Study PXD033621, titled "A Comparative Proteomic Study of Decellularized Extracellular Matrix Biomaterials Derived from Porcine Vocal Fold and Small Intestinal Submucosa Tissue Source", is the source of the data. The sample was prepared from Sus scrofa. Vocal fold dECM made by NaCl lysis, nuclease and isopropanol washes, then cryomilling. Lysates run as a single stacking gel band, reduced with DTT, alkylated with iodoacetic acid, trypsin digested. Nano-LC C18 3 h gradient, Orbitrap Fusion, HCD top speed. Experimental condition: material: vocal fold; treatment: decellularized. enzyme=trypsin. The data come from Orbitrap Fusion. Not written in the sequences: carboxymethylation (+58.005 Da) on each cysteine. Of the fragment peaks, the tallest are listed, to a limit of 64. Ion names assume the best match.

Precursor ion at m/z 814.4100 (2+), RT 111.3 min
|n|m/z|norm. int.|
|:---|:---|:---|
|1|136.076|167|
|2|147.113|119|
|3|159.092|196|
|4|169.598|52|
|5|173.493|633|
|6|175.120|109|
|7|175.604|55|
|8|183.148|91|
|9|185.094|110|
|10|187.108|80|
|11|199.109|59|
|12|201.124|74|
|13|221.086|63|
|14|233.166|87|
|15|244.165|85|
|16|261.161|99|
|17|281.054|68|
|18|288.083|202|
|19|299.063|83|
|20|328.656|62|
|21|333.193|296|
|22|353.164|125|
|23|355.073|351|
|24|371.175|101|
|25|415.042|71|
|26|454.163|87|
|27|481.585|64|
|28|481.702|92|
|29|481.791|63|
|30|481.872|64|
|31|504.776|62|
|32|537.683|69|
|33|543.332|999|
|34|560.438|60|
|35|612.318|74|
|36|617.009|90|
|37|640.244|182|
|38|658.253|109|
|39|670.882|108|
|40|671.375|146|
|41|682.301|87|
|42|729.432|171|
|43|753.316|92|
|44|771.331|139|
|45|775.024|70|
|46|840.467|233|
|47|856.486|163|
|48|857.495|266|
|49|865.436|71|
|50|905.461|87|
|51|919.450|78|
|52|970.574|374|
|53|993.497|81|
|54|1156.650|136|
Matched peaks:
543.33: y(4)
970.57: y(8)
333.19: y(2)
857.50: y(7)
840.47: y(7)-NH3
288.08: b(3)
159.09: imm W
640.24: b(6)-H2O
729.43: y(6)
771.33: b(7)
1156.65: y(9)
353.16: PSW-H2O internal
147.11: y(1)
185.09: PS internal
658.25: b(6)
371.18: PSW internal
753.32: b(7)-H2O
454.16: b(5)-H2O
187.11: SV internal
612.32: PSWIQ internal
Peptide candidates: {"DGDPSWIQSVPIWK": "99%"}
Chemical formula: C76H110N18O22; Calculated monoisotopic mass: 1626.8042 Da; Mass error: +0.8 ppm; Backbone bonds with an ion: 8 of 13; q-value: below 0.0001; From protein: Sulfotransferase (SULT2B1, A0A8D1CWK4); Position in protein: 97-110; Species: Sus scrofa; Order not shown by the fragments: D1-D3, P4-S5, S9-V10, P11-I12